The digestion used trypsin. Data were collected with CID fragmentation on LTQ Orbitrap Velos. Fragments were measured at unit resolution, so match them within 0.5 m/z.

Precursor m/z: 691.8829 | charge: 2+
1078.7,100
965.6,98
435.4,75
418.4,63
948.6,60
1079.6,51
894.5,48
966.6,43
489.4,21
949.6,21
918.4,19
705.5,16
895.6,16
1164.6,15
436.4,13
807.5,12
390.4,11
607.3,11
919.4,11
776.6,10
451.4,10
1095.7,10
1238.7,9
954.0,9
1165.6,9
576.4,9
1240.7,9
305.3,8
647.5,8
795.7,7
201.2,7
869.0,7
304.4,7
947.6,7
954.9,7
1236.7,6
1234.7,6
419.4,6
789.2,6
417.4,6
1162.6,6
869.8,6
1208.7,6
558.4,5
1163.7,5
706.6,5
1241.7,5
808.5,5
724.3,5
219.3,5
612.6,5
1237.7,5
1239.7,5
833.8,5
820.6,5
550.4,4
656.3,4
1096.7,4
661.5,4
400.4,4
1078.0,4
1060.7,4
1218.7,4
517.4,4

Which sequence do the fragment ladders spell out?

Precursor m/z = 691.8829, charge = 2+, neutral mass = 1381.751 Da.

The y series is read from the C-terminus and starts from water plus a proton (19.018):
y 435.4: +416.4 = an unresolved gap
y 550.4: +115.0 = D
y 607.3: +56.9 = G
y 807.5: +200.2 = perhaps A + E, or L/I + S, or T + V (order unknown)
y 894.5: +87.0 = S
y 965.6: +71.1 = A
The last y ion falls 417.2 short of MH+, which corresponds to L/I with the terminal +304.21

b-ion series, N-terminus onward, starting at 1.007 (a proton):
b1 418.4: +417.4 = L/I with the terminal +304.21
b2 489.4: +71.0 = A
b3 576.4: +87.0 = S
b4 705.5: +129.1 = E
b5 776.6: +71.1 = A
b7 948.6: +172.0 = perhaps A + T, or D + G (order unknown)
b8 1095.7: +147.1 = F
b9 1208.7: +113.0 = L/I
Subtract the last b ion from the whole peptide (MH+, less water): 156.0 = R

Matched peptide: [iTRAQ8plex]-LASEAGDFLR. Calculated mass: 1381.751 Da. Note that the steps do not separate L from I.

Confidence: confident, 99%
Matched peaks:
mz,ion
435.4,y3
550.4,y4
607.3,y5
304.4,y5++
807.5,y7
894.5,y8
965.6,y9
418.4,b1
489.4,b2
576.4,b3
705.5,b4
776.6,b5
948.6,b7
1095.7,b8
1208.7,b9
417.4,y3-H2O
661.5,y6-NH3
947.6,y9-H2O
558.4,b3-H2O
390.4,a1
419.4,b1 13C
436.4,y3 13C
706.6,b4 13C
808.5,y7 13C
895.6,y8 13C
949.6,b7 13C
966.6,y9 13C
1096.7,b8 13C